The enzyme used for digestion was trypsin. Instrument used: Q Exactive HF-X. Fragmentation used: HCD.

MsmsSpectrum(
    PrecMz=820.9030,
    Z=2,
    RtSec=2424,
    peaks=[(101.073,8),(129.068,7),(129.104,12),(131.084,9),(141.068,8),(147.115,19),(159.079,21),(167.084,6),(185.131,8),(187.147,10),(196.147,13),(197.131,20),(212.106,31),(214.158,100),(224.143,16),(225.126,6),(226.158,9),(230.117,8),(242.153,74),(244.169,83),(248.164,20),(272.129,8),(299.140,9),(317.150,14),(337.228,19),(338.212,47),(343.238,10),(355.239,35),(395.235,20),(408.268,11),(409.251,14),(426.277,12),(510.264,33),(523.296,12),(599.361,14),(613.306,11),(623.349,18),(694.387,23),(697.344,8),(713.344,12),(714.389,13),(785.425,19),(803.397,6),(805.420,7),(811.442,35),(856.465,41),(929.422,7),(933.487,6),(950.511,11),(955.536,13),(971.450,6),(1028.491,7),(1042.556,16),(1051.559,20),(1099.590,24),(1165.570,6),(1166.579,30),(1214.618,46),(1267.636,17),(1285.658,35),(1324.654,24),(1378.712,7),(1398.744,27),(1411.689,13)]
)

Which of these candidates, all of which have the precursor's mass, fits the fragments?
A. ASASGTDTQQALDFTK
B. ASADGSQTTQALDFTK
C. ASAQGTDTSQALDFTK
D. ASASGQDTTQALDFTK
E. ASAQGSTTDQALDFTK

Select A (ASASGTDTQQALDFTK).

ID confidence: very high, 99%
Peak annotations:
  147.115 y1
  248.164 y2
  395.235 y3
  510.264 y4
  623.349 y5
  694.387 y6
  950.511 y8
  1051.559 y9
  1166.579 y10
  1267.636 y11
  1324.654 y12
  1411.689 y13
  159.079 b2
  230.117 b3
  317.150 b4
  129.104 y1-18
  805.420 y7-17
  933.487 y8-17
  697.344 y13-18^2+
  141.068 b2-18
  212.106 b3-18
  299.140 b4-18
  131.084 a2
  101.073 imm Q